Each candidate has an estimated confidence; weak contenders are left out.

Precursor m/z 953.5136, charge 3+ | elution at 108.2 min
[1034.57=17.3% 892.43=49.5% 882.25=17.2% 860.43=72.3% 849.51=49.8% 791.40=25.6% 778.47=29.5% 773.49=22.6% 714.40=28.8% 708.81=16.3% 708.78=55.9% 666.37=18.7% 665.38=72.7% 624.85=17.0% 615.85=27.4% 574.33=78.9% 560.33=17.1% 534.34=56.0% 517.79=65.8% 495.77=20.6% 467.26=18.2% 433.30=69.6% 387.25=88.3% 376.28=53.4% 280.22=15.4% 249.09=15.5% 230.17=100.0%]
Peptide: (tmt)-K(tmt)ADC(cam)TITM(ox)ADSDLLALMTGK(tmt)
Posterior probability: 99%
Next best: none
Modified residues: a TMT 6/10/11-plex tag on the N-terminus, a TMT 6/10/11-plex tag on K1, carbamidomethylation on C4, oxidation on M8 and a TMT 6/10/11-plex tag on K20
Precursor mass error: -0.6 ppm
Explained intensity: 77%
Bonds covered: 13 of 19
Protein match: Sterol carrier protein 2 (Scp2, P32020)
Species: Mus musculus
Observed mass: 2857.519 Da
Explained peaks: y1+ = 376.28, y2+ = 433.30, y3+ = 534.34, y4+ = 665.38, y5+ = 778.47, y6+ = 849.51, b3+ = 773.49, b3++ = 387.25, b4++ = 467.26, b5+ = 1034.57, b5++ = 517.79, b6++ = 574.33, b7++ = 624.85, b10++ = 791.40, b12++ = 892.43, b7-H2O++ = 615.85, int. TM(ox) = 249.09, tag ion = 230.17

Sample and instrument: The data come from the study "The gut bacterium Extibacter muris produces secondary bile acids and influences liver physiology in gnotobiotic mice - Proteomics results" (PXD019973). The sample is from Mus musculus. The peptides come from proteins digested with trypsin. The mass spectrometer used for acquisition was Q Exactive HF.